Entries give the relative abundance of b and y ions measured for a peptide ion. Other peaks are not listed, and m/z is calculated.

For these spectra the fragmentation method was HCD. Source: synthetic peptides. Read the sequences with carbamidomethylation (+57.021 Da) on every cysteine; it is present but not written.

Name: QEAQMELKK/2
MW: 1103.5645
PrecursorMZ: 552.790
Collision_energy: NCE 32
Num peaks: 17
147.113 95 y1
258.108 33 b2
275.208 67 y2
329.146 45 b3
388.292 50 y3
388.720 11 y6++
424.239 37 y7++
457.204 4 b4
479.737 17 b8++
488.760 5 y8++
517.334 48 y4
648.375 83 y5
717.287 8 b6
776.433 33 y6
847.471 100 y7
958.466 8 b8
976.513 18 y8

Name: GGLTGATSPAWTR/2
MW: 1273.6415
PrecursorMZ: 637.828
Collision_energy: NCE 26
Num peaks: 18
175.119 3 y1
228.134 21 b3
276.167 9 y2
329.182 30 b4
386.203 8 b5
457.241 13 b6
462.246 5 y3
524.265 15 y10++
533.283 2 y4
558.288 7 b7
580.807 3 y11++
630.336 61 y5
645.320 6 b8
717.368 55 y6
818.416 83 y7
889.453 34 y8
946.474 100 y9
1047.522 29 y10

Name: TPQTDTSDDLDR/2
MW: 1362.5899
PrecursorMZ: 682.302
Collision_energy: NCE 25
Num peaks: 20
175.119 9 y1
199.108 14 b2
290.146 3 y2
327.166 10 b3
403.230 9 y3
428.214 13 b4
518.257 9 y4
543.241 15 b5
583.252 22 y10++
631.778 100 y11++
633.284 9 y5
644.289 3 b6
720.316 16 y6
821.364 21 y7
846.348 3 b8
936.391 29 y8
961.375 4 b9
1037.438 46 y9
1165.497 24 y10
1189.485 4 b11